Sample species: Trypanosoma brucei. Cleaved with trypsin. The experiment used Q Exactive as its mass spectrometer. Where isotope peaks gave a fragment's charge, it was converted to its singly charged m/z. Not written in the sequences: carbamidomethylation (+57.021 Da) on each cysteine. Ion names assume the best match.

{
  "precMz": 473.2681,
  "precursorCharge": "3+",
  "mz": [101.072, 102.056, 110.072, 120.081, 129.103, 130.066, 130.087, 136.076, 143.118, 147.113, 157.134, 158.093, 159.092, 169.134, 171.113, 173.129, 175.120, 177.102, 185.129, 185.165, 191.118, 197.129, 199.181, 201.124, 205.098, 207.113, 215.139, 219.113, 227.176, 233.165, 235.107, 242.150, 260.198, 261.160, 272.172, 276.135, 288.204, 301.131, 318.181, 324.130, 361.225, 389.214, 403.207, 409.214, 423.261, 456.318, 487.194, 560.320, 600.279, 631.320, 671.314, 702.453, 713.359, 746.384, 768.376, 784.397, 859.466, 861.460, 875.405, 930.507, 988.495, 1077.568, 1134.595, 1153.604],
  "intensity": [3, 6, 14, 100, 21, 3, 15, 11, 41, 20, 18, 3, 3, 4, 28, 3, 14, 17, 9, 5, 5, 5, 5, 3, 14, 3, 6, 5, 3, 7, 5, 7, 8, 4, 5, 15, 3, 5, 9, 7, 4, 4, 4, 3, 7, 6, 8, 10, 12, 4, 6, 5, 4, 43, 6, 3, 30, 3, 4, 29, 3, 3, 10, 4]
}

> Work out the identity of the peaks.
147.113 is y1 +K | 260.198 is y2 +L | 423.261 is y3 +Y | 560.320 is y4 +H | 746.384 is y6 +GE | 859.466 is y7 +L | 930.507 is y8 +A | 1077.568 is y9 +F | 1134.595 is y10 +G | 171.113 is b2 +VA | 129.103 is y1-H2O | 130.087 is y1-NH3 | 143.118 is a2 | 157.134 is internal AL-CO | 177.102 is internal GF-CO | 185.129 is internal AL | 191.118 is internal FA-CO | 205.098 is internal GF | 219.113 is internal FA | 242.150 is internal ALG | 276.135 is internal GFA | 301.131 is internal HY | 318.181 is internal LGF | 324.130 is internal GEH | 487.194 is internal GEHY | 102.056 is imm. E | 110.072 is imm. H | 120.081 is imm. F | 136.076 is imm. Y

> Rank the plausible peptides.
{"VALGFALGEHYLK": "99%"}

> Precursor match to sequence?
From the calculated m/z, 473.2661, an error of +4.2 ppm follows.